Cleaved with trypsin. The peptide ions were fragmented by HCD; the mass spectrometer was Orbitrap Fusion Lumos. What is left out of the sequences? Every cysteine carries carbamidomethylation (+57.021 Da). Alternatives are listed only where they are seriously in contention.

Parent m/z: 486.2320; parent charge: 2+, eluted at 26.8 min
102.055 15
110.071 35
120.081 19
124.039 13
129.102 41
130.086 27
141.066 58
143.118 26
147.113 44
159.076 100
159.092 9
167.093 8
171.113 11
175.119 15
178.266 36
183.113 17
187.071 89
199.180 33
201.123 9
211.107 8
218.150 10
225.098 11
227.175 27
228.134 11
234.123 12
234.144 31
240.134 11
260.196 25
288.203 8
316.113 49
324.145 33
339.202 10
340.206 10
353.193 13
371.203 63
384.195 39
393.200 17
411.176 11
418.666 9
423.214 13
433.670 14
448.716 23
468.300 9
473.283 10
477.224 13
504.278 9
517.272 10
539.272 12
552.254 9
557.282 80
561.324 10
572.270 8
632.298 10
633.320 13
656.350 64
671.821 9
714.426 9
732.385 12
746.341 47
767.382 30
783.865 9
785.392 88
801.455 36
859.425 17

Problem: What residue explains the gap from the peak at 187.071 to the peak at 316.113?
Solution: Observed difference: 129.042. Matching residue: glutamate (E). Residue mass: 129.043.

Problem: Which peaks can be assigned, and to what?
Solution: y1 (147.113) | y2 (234.144) | y3 (371.203) | y4 (557.282) | y5 (656.350) | y6 (785.392) | y6++ (393.200) | b2 (187.071) | b3 (316.113) | y1-H2O (129.102) | y1-NH3 (130.086) | y3-H2O (353.193) | y4-H2O (539.272) | y6-H2O (767.382) | y6-H2O++ (384.195) | y7-H2O++ (448.716) | a2 (159.076) | precursor-H2O++ (477.224) | HS internal (225.098) | WH internal (324.145) | WHS internal (411.176) | VWH internal (423.214) | EVWH internal (552.254) | Imm-E (102.055) | Imm-H (110.071) | Imm-W (159.092)

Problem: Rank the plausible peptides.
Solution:
#1 GEEVWHSK (prob. 0.99)

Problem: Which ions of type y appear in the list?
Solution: y1, y2, y3, y4, y5 and y6.

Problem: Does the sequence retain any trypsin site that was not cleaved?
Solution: Zero missed sites.